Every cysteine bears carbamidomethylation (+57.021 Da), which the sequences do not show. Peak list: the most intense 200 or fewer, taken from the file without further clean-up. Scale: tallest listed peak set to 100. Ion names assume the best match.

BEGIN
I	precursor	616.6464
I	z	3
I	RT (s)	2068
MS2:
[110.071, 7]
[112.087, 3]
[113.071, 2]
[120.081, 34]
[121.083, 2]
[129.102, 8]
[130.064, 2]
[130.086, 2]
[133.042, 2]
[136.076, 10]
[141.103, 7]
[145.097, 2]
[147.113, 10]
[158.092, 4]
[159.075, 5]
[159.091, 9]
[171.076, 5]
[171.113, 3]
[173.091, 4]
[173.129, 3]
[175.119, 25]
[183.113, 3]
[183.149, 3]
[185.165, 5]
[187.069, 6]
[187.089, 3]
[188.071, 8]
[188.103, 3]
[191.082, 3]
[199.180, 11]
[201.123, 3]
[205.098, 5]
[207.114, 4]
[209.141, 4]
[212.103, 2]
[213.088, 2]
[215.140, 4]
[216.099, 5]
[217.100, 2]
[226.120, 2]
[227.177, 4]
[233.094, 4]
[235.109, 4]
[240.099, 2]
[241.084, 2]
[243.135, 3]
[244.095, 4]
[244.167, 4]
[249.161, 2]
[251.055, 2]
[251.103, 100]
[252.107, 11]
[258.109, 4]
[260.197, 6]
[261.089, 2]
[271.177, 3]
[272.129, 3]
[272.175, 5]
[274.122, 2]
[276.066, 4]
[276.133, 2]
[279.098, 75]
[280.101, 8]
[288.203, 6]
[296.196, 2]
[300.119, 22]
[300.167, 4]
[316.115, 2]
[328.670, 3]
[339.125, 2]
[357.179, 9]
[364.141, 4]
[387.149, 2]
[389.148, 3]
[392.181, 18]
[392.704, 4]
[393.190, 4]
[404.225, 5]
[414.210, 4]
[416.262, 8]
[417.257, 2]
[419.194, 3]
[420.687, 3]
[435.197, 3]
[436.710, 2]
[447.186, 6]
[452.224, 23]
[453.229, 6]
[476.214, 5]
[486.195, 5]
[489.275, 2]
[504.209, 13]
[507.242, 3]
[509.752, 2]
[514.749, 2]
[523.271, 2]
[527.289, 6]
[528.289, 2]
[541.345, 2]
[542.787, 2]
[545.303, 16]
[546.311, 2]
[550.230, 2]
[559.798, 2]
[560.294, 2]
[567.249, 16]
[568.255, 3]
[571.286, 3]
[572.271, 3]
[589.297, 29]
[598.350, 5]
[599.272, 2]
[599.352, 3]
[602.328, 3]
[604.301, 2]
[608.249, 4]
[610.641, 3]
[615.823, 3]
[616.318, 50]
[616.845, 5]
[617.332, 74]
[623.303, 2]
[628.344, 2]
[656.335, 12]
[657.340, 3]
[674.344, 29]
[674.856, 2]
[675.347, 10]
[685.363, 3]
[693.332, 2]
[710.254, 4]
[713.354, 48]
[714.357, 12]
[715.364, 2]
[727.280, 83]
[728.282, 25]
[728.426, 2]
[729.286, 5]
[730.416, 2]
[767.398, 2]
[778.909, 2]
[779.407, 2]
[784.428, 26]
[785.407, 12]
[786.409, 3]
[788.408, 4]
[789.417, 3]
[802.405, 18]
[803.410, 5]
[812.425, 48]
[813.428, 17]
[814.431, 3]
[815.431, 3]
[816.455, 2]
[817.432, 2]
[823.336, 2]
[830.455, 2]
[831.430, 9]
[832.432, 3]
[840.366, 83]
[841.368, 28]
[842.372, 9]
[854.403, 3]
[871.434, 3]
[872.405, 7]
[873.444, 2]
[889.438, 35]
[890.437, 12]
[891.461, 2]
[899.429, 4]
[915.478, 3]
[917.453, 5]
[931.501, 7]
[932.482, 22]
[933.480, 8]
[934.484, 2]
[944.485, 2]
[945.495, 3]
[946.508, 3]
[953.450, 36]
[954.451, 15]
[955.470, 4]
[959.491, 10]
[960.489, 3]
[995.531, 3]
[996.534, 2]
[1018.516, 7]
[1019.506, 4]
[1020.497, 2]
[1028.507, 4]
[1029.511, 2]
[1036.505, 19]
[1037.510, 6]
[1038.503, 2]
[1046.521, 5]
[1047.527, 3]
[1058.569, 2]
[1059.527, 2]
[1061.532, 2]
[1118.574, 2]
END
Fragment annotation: immonium R-NH3 (112.087), immonium F (120.081), immonium F isotope (121.083), y1-NH3 (158.092), y1 (175.119), y2-NH3 (271.177), y2 (288.203), b5++ (328.670), b6++ (357.179), int. QEE (387.149), y6-H2O++ (392.704), y6-NH3++ (393.190), b3 (414.210), y3 (416.262), y7-NH3++ (436.710), y8-H2O++ (509.752), b4 (527.289), b4 isotope (528.289), y4 (545.303), y4 isotope (546.311), prec-H2O+++ (610.641), a5 (628.344), b5 (656.335), b5 isotope (657.340), y5 (674.344), y5 isotope (675.347), a6 (685.363), b6 (713.354), b6 isotope (714.357), b6 2nd isotope (715.364), a7 (784.428), y6 (802.405), y6 isotope (803.410), b7 (812.425), b7 isotope (813.428), b7 2nd isotope (814.431), b7 3rd isotope (815.431), y7-H2O (871.434), y7-NH3 (872.405), y7 (889.438), y7 isotope (890.437), a8 (931.501), b8 (959.491), b8 isotope (960.489), b9-H2O (1028.507), b9-H2O isotope (1029.511), y8 (1036.505), y8 isotope (1037.510), b9 (1046.521), b9 isotope (1047.527)
Rank 1: RQELEGVFSQEEQLR
Estimated confidence: 99%
PTMs: none; Theoretical neutral mass: 1846.9173 Da; Intensity explained: 30%; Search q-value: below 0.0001; Protein match: Trichohyalin (TCHH, A0A3Q1LZM5); Protein positions: 1228-1242; Residues the ladder does not order: R1-E3

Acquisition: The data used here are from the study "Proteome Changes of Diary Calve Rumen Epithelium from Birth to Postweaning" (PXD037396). The sample derives from Bos taurus. Recorded for this sample: strain: Holstein; material: rumen epithelium. Proteins were digested with trypsin. The spectra come from Q Exactive HF, and fragmentation was by HCD.